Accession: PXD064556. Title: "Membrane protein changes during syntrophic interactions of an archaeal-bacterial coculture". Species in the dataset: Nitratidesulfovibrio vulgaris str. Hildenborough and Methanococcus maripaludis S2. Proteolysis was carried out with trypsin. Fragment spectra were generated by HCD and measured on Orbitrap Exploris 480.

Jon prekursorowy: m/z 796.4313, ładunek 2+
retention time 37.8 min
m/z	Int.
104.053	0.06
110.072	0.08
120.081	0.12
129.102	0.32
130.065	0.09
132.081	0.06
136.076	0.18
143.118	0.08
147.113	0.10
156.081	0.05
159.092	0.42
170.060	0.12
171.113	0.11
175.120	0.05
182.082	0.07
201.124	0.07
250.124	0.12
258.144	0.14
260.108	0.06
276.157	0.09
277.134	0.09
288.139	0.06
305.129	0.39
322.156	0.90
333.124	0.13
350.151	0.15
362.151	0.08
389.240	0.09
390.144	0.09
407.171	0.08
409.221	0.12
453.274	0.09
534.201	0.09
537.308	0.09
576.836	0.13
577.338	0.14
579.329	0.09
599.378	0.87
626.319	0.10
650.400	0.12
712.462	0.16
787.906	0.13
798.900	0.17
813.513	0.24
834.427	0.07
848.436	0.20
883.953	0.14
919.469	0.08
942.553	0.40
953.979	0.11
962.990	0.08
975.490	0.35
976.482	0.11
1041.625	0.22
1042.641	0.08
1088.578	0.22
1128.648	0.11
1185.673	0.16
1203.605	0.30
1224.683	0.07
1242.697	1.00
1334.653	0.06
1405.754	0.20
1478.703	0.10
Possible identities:
1. WYGGSVETLPLLEK	fairly high, 90%
Modifications: none | Elemental formula: C75H114N16O22 | Monoisotopic mass: 1590.8294 Da | Intensity explained: 58% | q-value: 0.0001 | Measured neutral mass: 1590.848 Da | Residues whose order the peaks leave open: P10-L11
Fragment assignments:
y12: 1242.70
a2: 322.16
y5: 599.38
imm(W): 159.09
y8: 942.55
y1-H2O: 129.10
b11: 1203.61
y7: 813.51
y9: 1041.63
y13: 1405.75
imm(Y): 136.08
y6: 712.46
y11: 1185.67
b2: 350.15
y2-H2O: 258.14
prec-NH3(2+): 787.91
y10: 1128.65
y1: 147.11
PLLE internal: 453.27
y3: 389.24
y2: 276.16
b3: 407.17
y12-H2O: 1224.68